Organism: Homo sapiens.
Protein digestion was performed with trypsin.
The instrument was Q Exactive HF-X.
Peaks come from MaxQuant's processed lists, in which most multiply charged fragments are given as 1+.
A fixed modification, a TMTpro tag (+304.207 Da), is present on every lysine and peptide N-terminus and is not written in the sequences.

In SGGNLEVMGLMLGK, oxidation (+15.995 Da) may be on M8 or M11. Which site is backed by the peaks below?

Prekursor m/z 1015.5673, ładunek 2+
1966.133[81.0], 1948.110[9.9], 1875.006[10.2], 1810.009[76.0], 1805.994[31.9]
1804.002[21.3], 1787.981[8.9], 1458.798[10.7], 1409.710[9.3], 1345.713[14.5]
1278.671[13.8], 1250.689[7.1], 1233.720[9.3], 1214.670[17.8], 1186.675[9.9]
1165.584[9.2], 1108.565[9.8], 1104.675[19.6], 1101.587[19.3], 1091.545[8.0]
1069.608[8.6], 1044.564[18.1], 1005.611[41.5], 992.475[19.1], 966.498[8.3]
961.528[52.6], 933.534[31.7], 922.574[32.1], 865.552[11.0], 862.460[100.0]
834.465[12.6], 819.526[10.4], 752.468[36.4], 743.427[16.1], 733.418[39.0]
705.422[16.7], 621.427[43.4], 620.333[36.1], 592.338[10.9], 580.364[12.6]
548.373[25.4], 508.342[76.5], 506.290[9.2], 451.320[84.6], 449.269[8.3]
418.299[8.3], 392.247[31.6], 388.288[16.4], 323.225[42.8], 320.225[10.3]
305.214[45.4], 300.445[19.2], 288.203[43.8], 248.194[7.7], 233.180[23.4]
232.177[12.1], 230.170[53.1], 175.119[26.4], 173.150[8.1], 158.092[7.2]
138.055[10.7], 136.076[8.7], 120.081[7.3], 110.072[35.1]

Checked against y4 at 752.468, y6 at 922.574 and b10 at 1278.671: M8 fits, no fit for M11. The answer is M8, corresponding to SGGNLEVM(ox)GLMLGK.

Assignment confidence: 0.99
Labelled peaks: 451.320 (y1), 508.342 (y2), 621.427 (y3), 752.468 (y4), 865.552 (y5), 922.574 (y6), 1069.608 (y7), 392.247 (b1), 449.269 (b2), 506.290 (b3), 620.333 (b4), 733.418 (b5), 862.460 (b6), 961.528 (b7), 1108.565 (b8), 1165.584 (b9), 1278.671 (b10), 1409.710 (b11), 1005.611 (y7-CH4SO), 1104.675 (y8-CH4SO), 1233.720 (y9-CH4SO), 1044.564 (b8-CH4SO), 1091.545 (b8-NH3), 1101.587 (b9-CH4SO), 1214.670 (b10-CH4SO), 1345.713 (b11-CH4SO), 1458.798 (b12-CH4SO), 592.338 (a4), 705.422 (a5), 834.465 (a6), 933.534 (a7), 305.214 (tag ion)